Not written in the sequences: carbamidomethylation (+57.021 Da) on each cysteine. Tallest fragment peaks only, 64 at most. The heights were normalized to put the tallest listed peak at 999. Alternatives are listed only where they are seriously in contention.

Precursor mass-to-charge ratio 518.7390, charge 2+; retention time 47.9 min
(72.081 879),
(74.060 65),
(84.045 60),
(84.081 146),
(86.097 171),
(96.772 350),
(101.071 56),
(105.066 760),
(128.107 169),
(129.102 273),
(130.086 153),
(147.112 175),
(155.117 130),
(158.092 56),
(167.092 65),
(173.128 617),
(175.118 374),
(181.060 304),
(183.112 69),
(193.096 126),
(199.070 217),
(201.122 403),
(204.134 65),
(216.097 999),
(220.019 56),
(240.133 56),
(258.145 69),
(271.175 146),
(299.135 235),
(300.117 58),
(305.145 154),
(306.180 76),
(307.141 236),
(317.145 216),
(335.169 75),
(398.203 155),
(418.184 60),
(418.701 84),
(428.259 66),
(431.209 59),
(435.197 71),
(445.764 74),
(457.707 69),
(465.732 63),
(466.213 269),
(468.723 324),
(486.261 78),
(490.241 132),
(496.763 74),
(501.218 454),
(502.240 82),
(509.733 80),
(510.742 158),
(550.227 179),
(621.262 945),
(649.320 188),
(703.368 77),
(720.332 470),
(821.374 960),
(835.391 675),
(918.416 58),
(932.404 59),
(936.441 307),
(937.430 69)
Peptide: SQTVADQCK, probability 99%
Cleavages seen: 7 of 8; Termini: one end was not made by the enzyme
Peaks accounted for: imm V = 72.081 | imm T = 74.060 | imm Q-NH3 = 84.045 | imm K-NH3 = 84.081 | imm Q = 101.071 | y1-H2O = 129.102 | y1-NH3 = 130.086 | y1 = 147.112 | internal TV-CO = 173.128 | internal TV-H2O = 183.112 | b2-NH3 = 199.070 | internal TV = 201.122 | b2 = 216.097 | b3-H2O = 299.135 | b3-NH3 = 300.117 | y2 = 307.141 | b3 = 317.145 | b4-H2O = 398.203 | y3 = 435.197 | y8-H2O²⁺ = 466.213 | precursor-H2O²⁺ = 509.733 | y4 = 550.227 | y5 = 621.262 | y6 = 720.332 | y7 = 821.374 | y8-NH3 = 932.404

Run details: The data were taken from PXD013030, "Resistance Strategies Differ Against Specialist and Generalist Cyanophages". Sample conditions: organism: Synechococcus; treatment: cyanophage infection. The digestion used trypsin. Precursors were fragmented using HCD; instrument: Q Exactive.